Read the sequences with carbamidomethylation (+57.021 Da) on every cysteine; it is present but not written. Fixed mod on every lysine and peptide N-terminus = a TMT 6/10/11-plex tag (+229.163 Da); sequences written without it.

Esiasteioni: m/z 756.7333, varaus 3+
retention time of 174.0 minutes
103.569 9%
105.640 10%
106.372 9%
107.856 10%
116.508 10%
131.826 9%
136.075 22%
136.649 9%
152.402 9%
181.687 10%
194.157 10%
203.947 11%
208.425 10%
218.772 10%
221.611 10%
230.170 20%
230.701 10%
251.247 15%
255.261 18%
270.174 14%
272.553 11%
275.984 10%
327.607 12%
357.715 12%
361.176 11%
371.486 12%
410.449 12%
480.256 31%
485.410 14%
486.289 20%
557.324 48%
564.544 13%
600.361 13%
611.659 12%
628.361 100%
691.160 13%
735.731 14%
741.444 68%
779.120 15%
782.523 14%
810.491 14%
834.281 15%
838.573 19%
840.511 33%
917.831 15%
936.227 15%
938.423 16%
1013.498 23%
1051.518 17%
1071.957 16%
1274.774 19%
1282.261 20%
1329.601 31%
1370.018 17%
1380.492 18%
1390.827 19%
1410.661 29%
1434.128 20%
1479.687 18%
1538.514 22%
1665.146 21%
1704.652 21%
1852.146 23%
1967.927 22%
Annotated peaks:
m/z 480.256: y_4+
m/z 938.423: y_8+
m/z 1051.518: y_9+
m/z 1329.601: y_11+
m/z 486.289: b_3+
m/z 557.324: b_4+
m/z 628.361: b_5+
m/z 741.444: b_6+
m/z 840.511: b_7+
m/z 1410.661: y_12-H2O+
m/z 136.075: imm(Y)
m/z 230.170: whole tag
Rank 1: GAQAAIVVYDITNQDTFGR
Match confidence: 99%
Lower-ranked matches: none in contention
Precursor error: +1.4 ppm
Explained intensity: 37%
Bond coverage: 9 of 18
Neutral mass: 2267.178 Da
Order not fixed by the main ion series: G1-Q3, Y9-D10, T12-D15, T16-R19

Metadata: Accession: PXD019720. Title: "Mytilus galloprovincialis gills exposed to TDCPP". The biological material was derived from Mytilus galloprovincialis. Sample details: run type: fraction series; material: gills; mixed conditions: control, solvent control (acetone) and TDCPP 10 µg/L at 7 and 28 days; extract: high pH reversed-phase peptide fraction; fraction: fraction 4. Digestion was done with trypsin. The instrument used was LTQ Orbitrap Elite.